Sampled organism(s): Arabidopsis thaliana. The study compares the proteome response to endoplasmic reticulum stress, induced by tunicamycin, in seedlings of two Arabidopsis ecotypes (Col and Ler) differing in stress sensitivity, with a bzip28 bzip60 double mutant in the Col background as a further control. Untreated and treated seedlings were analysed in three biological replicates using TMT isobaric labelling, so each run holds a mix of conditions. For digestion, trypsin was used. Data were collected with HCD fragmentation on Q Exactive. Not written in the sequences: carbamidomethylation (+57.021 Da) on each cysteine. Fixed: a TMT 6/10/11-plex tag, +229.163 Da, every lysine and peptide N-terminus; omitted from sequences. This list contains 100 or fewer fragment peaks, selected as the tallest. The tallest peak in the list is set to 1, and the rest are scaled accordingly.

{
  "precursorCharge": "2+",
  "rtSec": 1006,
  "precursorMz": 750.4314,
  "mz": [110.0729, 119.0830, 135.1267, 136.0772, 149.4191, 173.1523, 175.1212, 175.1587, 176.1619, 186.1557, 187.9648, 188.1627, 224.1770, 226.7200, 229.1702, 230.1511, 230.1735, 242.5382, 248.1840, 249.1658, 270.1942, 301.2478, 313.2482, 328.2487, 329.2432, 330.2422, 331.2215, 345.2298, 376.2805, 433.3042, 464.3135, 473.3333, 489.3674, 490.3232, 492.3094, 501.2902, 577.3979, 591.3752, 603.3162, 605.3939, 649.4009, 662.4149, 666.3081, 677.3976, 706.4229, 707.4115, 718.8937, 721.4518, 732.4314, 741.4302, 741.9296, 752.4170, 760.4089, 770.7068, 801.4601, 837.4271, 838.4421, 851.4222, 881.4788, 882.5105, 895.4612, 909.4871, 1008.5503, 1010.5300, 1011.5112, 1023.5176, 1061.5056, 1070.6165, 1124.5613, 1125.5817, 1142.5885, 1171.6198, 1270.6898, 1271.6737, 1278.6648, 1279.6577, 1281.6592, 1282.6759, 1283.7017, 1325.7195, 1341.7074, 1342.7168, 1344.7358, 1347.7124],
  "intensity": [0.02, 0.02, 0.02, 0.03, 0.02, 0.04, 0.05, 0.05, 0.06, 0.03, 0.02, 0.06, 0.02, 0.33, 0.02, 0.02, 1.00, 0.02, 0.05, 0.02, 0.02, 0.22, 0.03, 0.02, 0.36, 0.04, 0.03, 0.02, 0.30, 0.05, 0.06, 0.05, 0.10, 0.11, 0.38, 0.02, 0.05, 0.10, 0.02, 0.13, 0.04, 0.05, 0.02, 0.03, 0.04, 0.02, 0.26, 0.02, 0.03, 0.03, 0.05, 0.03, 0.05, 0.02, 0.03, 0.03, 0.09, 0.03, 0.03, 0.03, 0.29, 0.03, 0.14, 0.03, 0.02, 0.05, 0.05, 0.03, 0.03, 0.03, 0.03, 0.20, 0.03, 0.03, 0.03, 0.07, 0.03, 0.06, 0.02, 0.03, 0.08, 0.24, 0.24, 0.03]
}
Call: VYIGSCTGGK (prob. 0.99)
PTMs: only the fixed ones
Elemental formula: C60[13C]8H112N14[15N]2O19S
Precursor mass error: +17.5 ppm
Bond coverage: 8 of 9
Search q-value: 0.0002
Stretches of unproven order: S5-C6
Peaks accounted for: 230.1735 -> whole tag | 492.3094 -> b2 | 329.2432 -> b1 | 376.2805 -> y1 | 895.4612 -> y7 | 301.2478 -> a1 | 1171.6198 -> y9 | 1008.5503 -> y8 | 605.3939 -> b3 | 490.3232 -> y3 | 591.3752 -> y4 | 838.4421 -> y6 | 464.3135 -> a2 | 741.9296 -> prec-H2O++ iso1 | 662.4149 -> b4 | 577.3979 -> a3 | 433.3042 -> y2 | 330.2422 -> b1 iso1 | 1010.5300 -> b7 | 741.4302 -> prec-H2O++ | 881.4788 -> a6 | 136.0772 -> Y immonium | 909.4871 -> b6